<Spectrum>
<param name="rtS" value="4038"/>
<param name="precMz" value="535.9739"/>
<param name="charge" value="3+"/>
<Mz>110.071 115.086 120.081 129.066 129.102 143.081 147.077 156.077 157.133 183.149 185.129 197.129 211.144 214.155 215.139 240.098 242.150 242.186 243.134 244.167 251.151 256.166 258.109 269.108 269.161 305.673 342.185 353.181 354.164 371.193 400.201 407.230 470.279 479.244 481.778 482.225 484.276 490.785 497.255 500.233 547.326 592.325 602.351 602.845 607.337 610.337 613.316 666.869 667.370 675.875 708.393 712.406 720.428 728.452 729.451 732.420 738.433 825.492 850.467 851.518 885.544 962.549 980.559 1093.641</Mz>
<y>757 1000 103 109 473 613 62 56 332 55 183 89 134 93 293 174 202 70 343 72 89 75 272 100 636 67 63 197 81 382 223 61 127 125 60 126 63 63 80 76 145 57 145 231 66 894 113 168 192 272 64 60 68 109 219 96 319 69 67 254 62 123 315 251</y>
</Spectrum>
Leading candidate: AALEQLELKPIMHL - near certain, 99%
PTMs: none; Precursor error: +2.4 ppm; Share of listed intensity explained: 79%; Backbone bonds with an ion: 8 of 13; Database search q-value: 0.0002; Precursor neutral mass: 1604.900 Da; Residues the ladder does not order: E4-L6, P10-I11, H13-L14
Identified fragments: 269.161 is y2+ | 400.201 is y3+ | 610.337 is y5+ | 305.673 is y5++ | 738.433 is y6+ | 851.518 is y7+ | 980.559 is y8+ | 490.785 is y8++ | 675.875 is y11++ | 732.420 is y12++ | 143.081 is b2+ | 256.166 is b3+ | 251.151 is y2-H2O+ | 962.549 is y8-H2O+ | 481.778 is y8-H2O++ | 602.351 is y10-H2O++ | 602.845 is y10-NH3++ | 666.869 is y11-H2O++ | 667.370 is y11-NH3++ | 850.467 is b8-H2O+ | 115.086 is a2+ | 157.133 is int(AL-CO) | 183.149 is int(PI-CO) | 185.129 is int(AL) | 211.144 is int(PI) | 214.155 is int(QL-CO) | 215.139 is int(LE-CO) | 240.098 is int(EQ-H2O) | 242.150 is int(QL) | 242.186 is int(LK) | 243.134 is int(LE) | 258.109 is int(EQ) | 269.108 is int(MH) | 342.185 is int(PIM) | 353.181 is int(LEQ-H2O) | 371.193 is int(LEQ) | 470.279 is int(KPIM) | 479.244 is int(PIMH) | 484.276 is int(LEQL) | 500.233 is int(EQLE) | 110.071 is immonium H

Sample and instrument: Protein digestion was performed with trypsin. Instrument: Orbitrap Exploris 480, HCD.